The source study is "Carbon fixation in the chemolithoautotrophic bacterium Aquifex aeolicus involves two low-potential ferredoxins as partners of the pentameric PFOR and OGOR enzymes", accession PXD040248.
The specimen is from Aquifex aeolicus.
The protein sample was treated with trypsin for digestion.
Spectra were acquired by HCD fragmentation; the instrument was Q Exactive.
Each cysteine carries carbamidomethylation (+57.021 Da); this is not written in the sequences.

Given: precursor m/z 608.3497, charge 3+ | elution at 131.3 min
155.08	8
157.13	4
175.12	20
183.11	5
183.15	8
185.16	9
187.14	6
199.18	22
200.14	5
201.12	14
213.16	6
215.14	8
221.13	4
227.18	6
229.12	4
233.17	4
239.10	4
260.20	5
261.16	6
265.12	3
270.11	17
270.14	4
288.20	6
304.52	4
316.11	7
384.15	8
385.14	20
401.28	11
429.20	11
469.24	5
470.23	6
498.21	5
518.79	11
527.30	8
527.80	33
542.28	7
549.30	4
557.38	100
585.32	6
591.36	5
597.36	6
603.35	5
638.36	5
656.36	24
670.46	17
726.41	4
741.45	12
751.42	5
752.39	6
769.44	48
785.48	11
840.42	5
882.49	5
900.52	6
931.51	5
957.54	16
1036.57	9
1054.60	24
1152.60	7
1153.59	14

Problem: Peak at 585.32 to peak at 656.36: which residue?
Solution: The step is 71.04; alanine (A) has residue mass 71.04 and matches it.

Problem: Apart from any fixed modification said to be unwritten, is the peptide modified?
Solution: Yes, it carries deamidation on N11.

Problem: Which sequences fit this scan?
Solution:
1) KVLDEALPGDN[Deamidated]IGVLLR (99%)

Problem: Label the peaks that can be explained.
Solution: y5+ at 557.38 | b7+ at 769.44 | y10++ at 527.80 | b6+ at 656.36 | y10+ at 1054.60 | int. LL-CO at 199.18 | y1+ at 175.12 | int. PGDN[Deamidated] at 385.14 | y6+ at 670.46 | int. PGD at 270.11 | y9+ at 957.54 | b11+ at 1153.59 | int. LD-CO at 201.12 | a7+ at 741.45 | y7+ at 785.48 | y10-H2O++ at 518.79 | int. LDEA at 429.20 | y3+ at 401.28 | int. VL-CO at 185.16 | y10-H2O+ at 1036.57 | int. PG at 155.08 | int. DEA at 316.11 | y8+ at 900.52 | int. LL at 227.18 | b5+ at 585.32 | int. VL at 213.16 | y2+ at 288.20 | int. PGDN[Deamidated]I at 498.21 | b6-H2O+ at 638.36 | y8-H2O+ at 882.49 | int. LD at 229.12

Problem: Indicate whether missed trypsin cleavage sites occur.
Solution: The chain stayed uncut after K1, which makes 1.

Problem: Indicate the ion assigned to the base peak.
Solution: m/z: 557.38 | Ion: y5+ | Description: the last 5 residues (GVLLR), charge 1+

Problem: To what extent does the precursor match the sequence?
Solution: Calculated m/z: 608.3473; error: +4.0 ppm.

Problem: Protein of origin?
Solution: Elongation factor Tu (tufA, O66429), residues 274 to 290.